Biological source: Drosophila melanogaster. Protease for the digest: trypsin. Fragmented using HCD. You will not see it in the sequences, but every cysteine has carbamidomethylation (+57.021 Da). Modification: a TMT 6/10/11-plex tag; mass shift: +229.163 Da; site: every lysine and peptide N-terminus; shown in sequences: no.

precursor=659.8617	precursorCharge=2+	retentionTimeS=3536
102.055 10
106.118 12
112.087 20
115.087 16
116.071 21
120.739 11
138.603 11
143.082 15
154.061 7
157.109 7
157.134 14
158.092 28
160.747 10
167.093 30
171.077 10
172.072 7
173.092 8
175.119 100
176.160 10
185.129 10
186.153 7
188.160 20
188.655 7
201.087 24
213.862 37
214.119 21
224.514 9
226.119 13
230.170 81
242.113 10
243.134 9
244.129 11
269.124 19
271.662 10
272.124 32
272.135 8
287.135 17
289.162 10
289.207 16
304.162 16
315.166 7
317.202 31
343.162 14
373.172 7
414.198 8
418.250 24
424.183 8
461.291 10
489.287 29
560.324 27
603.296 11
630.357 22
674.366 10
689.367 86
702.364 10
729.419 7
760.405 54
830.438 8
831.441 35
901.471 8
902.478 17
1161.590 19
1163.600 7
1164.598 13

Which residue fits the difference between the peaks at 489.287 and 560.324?
Here the gap is 71.037, a match for alanine (A) with its residue mass of 71.037.

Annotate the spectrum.
102.055: immonium E; 112.087: immonium R-NH3; 115.087: AA-CO internal; 143.082: AA internal; 157.109: y(1)-H2O; 157.134: AI-CO internal; 158.092: y(1)-NH3; 173.092: TA internal; 175.119: y(1); 185.129: AI internal; 201.087: AE internal; 214.119: AAA internal; 226.119: TAA-H2O internal; 230.170: intact tag; 243.134: IE internal; 244.129: TAA internal; 272.124: AAE internal; 287.135: y(2)-NH3; 289.207: a(1); 304.162: y(2); 317.202: b(1); 343.162: AAEA internal; 373.172: TAAE internal; 418.250: b(2); 461.291: a(3); 489.287: b(3); 560.324: b(4); 630.357: y(6); 689.367: b(5); 760.405: b(6); 830.438: y(8); 831.441: b(7); 901.471: y(9); 902.478: b(8)

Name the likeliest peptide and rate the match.
STAAEAAAIER (99%)